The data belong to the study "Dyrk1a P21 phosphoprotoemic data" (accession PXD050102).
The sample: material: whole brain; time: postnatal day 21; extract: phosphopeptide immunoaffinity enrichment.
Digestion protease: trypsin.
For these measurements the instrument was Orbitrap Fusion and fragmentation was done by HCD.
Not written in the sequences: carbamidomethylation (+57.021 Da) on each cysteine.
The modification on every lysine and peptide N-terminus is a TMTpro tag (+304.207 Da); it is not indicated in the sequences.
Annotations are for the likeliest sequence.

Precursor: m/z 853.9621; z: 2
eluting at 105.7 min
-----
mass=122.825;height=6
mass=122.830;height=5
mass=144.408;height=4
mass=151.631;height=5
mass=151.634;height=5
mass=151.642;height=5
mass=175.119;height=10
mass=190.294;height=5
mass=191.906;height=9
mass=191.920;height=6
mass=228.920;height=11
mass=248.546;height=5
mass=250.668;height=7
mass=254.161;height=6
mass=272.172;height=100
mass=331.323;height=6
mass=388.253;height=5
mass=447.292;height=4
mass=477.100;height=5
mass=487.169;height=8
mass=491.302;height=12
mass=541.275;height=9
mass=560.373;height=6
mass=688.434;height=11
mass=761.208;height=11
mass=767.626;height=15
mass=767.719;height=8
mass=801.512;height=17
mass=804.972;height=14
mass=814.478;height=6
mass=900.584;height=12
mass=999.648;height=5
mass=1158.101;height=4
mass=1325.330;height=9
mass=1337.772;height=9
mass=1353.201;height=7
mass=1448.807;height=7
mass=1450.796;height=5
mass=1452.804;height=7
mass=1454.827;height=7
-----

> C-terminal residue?
Residue: arginine (R).

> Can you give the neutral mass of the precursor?
1705.910 Da; that is (m/z − 1.00728) times 2.

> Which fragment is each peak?
175.119 [y1 +R], 272.172 [y2 +P], 541.275 [y5 +PGD], 447.292 [b2 +AA], 560.373 [b3 +L], 688.434 [b4 +Q], 801.512 [b5 +L], 900.584 [b6 +V], 999.648 [b7 +V], 254.161 [y2-18], 1337.772 [b11-98], 804.972 [parent-98^2]

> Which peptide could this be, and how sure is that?
1. AALQLVVS[Phospho]PGDPR [99%]

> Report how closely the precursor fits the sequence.
The calculated value is m/z 853.9617, and the resulting error is +0.5 ppm.

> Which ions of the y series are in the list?
y1, y2 and y5.

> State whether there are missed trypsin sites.
Count: 0.